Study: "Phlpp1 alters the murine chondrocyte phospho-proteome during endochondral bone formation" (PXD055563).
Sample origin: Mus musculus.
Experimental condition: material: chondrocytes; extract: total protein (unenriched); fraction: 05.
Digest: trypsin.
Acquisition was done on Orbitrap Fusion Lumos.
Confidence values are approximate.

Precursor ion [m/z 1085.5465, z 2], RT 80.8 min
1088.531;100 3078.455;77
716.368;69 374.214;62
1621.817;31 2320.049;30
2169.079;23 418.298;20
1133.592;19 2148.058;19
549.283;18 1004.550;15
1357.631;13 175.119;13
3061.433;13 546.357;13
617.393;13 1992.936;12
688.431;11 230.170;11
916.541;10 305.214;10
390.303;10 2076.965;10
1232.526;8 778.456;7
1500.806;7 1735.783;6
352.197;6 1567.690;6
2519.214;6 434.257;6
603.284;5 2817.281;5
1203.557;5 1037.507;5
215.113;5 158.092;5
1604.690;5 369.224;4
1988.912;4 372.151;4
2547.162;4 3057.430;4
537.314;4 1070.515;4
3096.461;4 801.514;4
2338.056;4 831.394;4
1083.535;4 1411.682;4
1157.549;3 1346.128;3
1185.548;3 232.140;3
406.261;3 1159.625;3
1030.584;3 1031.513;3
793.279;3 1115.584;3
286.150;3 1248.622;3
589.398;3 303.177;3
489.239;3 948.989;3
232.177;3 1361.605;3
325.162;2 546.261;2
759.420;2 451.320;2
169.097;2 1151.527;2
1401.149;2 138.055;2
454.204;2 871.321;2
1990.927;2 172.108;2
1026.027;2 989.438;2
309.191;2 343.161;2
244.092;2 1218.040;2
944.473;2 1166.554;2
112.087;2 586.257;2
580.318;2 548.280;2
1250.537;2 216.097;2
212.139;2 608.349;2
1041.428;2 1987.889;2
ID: [TMTpro]-EDPIYDEPEGLAPAPPR (90%)
Elemental formula: C91[13C]7H149N21[15N]2O32; Error: -6.0 ppm; Share of listed intensity explained: 19%; Backbone bonds with an ion: 11 of 16; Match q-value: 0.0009; Species: Mus musculus; Order not fixed by the main ion series: P3-I4, P8-E9, G10-L11, P13-A14
Annotation: imm R-NH3 = 112.087, y1-NH3 = 158.092, y1 = 175.119, intact tag = 305.214, y3-NH3 = 352.197, y3 = 369.224, a1 = 406.261, b1 = 434.257, y5 = 537.314, b2 = 549.283, y6 = 608.349, b4 = 759.420, y8 = 778.456, y10 = 1004.550, b6 = 1037.507, y11-H2O = 1115.584, y11 = 1133.592, b7 = 1166.554, y12 = 1248.622, y13 = 1411.682, y15 = 1621.817